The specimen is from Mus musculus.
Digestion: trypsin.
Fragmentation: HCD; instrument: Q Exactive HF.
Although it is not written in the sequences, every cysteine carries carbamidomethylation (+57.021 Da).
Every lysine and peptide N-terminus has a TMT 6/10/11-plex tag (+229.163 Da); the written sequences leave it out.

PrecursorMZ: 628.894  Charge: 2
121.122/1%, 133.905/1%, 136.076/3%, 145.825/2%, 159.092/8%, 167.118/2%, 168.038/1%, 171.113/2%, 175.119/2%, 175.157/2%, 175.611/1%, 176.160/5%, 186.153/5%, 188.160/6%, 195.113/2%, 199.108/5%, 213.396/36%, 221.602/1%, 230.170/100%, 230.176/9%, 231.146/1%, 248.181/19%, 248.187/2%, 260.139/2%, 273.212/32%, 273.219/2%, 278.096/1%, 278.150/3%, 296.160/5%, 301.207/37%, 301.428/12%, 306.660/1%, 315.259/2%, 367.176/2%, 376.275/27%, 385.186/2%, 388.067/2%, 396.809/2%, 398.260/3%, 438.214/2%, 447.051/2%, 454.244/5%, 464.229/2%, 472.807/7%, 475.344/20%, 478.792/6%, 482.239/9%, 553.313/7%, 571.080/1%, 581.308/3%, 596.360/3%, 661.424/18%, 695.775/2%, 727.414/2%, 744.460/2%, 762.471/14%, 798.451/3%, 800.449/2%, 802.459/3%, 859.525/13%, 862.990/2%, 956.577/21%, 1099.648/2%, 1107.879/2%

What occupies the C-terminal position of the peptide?
K, that is, lysine.

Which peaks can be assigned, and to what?
376.275 = y1+; 475.344 = y2+; 661.424 = y3+; 762.471 = y4+; 859.525 = y5+; 956.577 = y6+; 478.792 = y6++; 301.207 = b1+; 398.260 = b2+; 596.360 = b4+; 744.460 = y4-H2O+; 273.212 = a1+; 167.118 = int. PP-CO; 171.113 = int. PT-CO; 195.113 = int. PP; 199.108 = int. PT; 278.150 = int. PPT-H2O; 296.160 = int. PPT; 367.176 = int. PTW-H2O; 385.186 = int. PTW; 482.239 = int. PPTW; 581.308 = int. PPTWV; 159.092 = imm. W; 230.170 = tag ion

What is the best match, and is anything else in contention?
APPTWVK
Match probability: 99%